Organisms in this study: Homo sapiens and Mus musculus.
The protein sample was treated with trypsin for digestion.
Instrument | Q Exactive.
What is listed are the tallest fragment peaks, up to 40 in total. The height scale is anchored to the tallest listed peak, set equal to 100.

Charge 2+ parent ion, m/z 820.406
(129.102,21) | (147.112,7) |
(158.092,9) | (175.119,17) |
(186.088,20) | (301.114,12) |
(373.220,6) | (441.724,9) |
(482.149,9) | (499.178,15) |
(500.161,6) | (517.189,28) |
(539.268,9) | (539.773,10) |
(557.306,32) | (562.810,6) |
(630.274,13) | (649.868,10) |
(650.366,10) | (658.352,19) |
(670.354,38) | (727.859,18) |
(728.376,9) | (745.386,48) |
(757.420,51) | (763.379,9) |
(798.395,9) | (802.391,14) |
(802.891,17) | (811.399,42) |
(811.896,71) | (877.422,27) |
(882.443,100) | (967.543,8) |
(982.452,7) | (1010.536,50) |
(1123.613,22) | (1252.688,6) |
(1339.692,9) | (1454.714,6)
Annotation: 882.443 -> y8 | 811.896 -> parent-NH3++ | 1010.536 -> y9 | 745.386 -> y7 | 811.399 -> parent-H2O++ | 670.354 -> y12++ | 557.306 -> y5 | 517.189 -> b5 | 877.422 -> b8-H2O | 1123.613 -> y10 | 186.088 -> b2 | 658.352 -> y6 | 727.859 -> y13++ | 175.119 -> y1 | 499.178 -> b5-H2O | 630.274 -> b6 | 301.114 -> b3 | 158.092 -> a2 | 763.379 -> y14++ | 441.724 -> y8++ | 1339.692 -> y12 | 982.452 -> b9 | 373.220 -> y3 | 500.161 -> b5-NH3 | 1454.714 -> y13
Hits:
- NADSEIKHSTPSPTR (prob. 99%)
Modifications: none
Chemical formula: C67H110N22O26
Calculated mass: 1638.7962 Da
Share of listed intensity explained: 76%
Backbone bonds with an ion: 11 of 14
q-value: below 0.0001
Source protein: E3 SUMO-protein ligase RanBP2 (RANBP2, P49792)
Residues: 770-784
Species: Homo sapiens